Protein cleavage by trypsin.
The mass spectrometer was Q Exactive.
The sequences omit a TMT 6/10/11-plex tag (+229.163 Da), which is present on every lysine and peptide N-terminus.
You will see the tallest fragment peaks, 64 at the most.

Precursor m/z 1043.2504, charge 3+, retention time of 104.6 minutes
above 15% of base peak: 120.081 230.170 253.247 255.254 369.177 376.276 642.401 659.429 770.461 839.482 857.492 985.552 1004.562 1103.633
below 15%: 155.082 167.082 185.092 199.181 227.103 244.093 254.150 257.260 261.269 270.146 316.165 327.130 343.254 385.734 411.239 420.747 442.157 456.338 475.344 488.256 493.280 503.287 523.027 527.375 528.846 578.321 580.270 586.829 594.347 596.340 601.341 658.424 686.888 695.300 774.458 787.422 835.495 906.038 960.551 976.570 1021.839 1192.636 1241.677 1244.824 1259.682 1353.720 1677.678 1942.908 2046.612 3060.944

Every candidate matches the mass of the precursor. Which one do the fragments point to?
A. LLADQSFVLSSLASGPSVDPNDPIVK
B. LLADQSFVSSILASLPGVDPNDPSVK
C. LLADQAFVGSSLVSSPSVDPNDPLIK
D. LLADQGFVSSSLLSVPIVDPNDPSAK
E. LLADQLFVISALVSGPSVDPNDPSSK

B
b and y ions that find a matching peak: 10 for A, 15 for B, 6 for C, 6 for D and 6 for E.

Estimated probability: 99%
Fragment matches:
ion	m/z
y4	659.43
b6-H2O	839.48
b7	1004.56
b6	857.49
Imm-F	120.08
y7	985.55
b8	1103.63
b4	642.40
y1	376.28
b5	770.46
whole tag	230.17
int(PGVD)	369.18
b10-H2O	1259.68
b2	456.34
b3	527.38
int(DPN)	327.13
int(PGV)	254.15
y2	475.34
int(PG)	155.08
b1	343.25
y11	1353.72
a7	976.57
y5	774.46
int(PS)	185.09
int(PS-H2O)	167.08
int(PGVDPN)	580.27
y7++	493.28
int(DQ)	244.09
int(DPND)	442.16